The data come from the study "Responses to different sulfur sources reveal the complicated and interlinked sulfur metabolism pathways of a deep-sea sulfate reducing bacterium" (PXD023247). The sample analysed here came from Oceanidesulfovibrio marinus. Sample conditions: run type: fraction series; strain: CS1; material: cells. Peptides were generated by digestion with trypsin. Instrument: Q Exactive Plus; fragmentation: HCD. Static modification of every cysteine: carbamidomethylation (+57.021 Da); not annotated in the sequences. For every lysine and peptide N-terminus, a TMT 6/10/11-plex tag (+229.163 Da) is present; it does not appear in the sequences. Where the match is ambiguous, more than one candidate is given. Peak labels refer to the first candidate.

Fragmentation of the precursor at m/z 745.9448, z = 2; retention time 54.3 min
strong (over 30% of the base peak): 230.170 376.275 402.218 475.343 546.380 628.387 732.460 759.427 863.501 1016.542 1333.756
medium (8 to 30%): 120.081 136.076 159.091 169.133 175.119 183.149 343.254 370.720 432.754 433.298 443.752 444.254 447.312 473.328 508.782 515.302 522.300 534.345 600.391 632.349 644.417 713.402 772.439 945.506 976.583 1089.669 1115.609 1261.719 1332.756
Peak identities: 376.275 (y(1)), 475.343 (y(2)), 546.380 (y(3)), 732.460 (y(4)), 863.501 (y(5)), 976.583 (y(6)), 1089.669 (y(7)), 402.218 (b(2)), 515.302 (b(3)), 628.387 (b(4)), 759.427 (b(5)), 945.506 (b(6)), 1016.542 (b(7)), 1115.609 (b(8)), 600.391 (a(4)), 159.091 (W immonium), 230.170 (whole tag)
First choice: GDLLMWAVK 99%
Modifications: only the fixed ones
Monoisotopic mass: 1489.8733 Da
Precursor mass error: +1.2 ppm
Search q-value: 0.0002
Protein match: Efflux RND transporter periplasmic adaptor subunit (DQK91_01460, A0A6P1ZQ27)
Taxon: Oceanidesulfovibrio marinus
Observed mass: 1489.875 Da
Stretches of unproven order: G1-D2